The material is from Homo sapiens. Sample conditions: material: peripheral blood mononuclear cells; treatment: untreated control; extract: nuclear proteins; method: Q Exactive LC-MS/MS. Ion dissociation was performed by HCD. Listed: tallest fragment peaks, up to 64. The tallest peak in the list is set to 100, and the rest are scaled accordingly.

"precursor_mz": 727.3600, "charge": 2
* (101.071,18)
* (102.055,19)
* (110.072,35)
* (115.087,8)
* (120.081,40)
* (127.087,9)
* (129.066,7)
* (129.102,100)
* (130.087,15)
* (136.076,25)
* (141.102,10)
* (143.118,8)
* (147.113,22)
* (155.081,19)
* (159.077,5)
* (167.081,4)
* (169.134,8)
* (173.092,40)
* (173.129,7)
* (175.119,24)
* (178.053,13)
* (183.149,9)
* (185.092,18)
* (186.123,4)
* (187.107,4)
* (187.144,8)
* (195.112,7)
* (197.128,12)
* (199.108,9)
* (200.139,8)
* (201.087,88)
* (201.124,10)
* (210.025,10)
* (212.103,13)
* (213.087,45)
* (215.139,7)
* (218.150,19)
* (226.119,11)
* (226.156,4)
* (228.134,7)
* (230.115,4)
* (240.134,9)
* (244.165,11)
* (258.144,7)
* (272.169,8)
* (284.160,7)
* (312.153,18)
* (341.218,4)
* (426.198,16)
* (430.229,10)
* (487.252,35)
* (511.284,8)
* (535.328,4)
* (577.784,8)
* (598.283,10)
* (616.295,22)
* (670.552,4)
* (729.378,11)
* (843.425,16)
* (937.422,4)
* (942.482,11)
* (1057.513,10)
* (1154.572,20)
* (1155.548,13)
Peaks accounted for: 147.113 y1 +K, 218.150 y2 +A, 430.229 y4 +PD, 487.252 y5 +G, 616.295 y6 +E, 729.378 y7 +I, 843.425 y8 +N, 942.482 y9 +V, 1057.513 y10 +D, 1154.572 y11 +P, 577.784 y11++, 201.087 b2 +AE, 129.102 y1-H2O, 130.087 y1-NH3, 200.139 y2-H2O, 201.124 y2-NH3, 598.283 y6-H2O, 173.092 a2, 312.153 int(VPD), 426.198 int(PDVN), 102.055 imm(E)
Suggested sequence: AEVPDVNIEGPDAK - 0.99
Molecular formula: C62H100N16O24
Theoretical neutral mass: 1452.7096 Da
Mass error: -2.9 ppm
Explained intensity: 51%